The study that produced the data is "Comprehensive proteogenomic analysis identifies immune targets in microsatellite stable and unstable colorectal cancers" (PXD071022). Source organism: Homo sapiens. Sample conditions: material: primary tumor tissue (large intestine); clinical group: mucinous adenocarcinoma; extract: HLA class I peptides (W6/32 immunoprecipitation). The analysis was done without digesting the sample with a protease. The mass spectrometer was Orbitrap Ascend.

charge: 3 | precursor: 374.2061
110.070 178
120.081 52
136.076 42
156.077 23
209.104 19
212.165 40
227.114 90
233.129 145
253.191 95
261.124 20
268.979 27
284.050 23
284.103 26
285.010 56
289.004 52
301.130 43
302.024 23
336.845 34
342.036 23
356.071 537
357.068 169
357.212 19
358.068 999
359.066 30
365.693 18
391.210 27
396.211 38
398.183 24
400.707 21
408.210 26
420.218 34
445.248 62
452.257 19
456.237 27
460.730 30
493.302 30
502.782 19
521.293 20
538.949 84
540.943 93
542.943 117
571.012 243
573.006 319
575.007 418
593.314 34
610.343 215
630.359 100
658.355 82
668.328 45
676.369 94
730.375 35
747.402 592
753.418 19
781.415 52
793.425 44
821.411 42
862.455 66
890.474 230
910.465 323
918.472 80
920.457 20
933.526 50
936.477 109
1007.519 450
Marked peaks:
227.114 y2 +HA
610.343 y5 +NRI
747.402 y6 +H
910.465 y7 +Y
1007.519 y8 +P
781.415 b6
391.210 b6++
209.104 y2-H2O
593.314 y5-NH3
730.375 y6-NH3
365.693 y6-NH3++
753.418 a6
398.183 int. PYH
408.210 int. HNR
521.293 int. HNRI
668.328 int. PYHNR
110.070 immonium H
136.076 immonium Y
Possible identities:
- IPYHNRIHA - 0.99
Modified residues: none; Elemental formula: C51H77N17O12; Monoisotopic mass: 1119.5938 Da; Precursor error: +2.4 ppm; Share of listed intensity explained: 31%; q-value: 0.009